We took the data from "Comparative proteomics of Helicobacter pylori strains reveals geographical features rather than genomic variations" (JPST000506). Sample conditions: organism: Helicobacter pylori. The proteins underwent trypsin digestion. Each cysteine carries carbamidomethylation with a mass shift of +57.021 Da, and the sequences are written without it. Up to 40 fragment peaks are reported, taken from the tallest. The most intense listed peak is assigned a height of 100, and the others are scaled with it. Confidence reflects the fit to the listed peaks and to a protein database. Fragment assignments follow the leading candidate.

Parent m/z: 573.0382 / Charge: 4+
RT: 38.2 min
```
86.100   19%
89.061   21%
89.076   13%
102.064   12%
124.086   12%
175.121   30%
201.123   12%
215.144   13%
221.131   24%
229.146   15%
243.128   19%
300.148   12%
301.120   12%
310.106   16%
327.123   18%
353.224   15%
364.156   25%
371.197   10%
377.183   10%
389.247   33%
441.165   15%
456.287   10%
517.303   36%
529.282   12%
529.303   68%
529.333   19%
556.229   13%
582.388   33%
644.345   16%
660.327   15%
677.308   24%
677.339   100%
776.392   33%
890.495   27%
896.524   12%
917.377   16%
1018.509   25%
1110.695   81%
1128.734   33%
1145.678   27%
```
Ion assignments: [(175.121, "y1"), (221.131, "a2"), (364.156, "b3"), (389.247, "y3"), (517.303, "y4"), (677.339, "y5")]
Peptide: TFDLNPNDIAGLELVCQTLR
ID confidence: highly likely
Molecular formula: C99H161N27O33S
Error: -10.2 ppm
Matched intensity: 26%
Protein match: 1-deoxy-D-xylulose-5-phosphate synthase (dxs, O25121)
Taxon: Helicobacter pylori
Neutral mass: 2288.124 Da
Order not fixed by the main ion series: T1-D3, L4-V15, T18-L19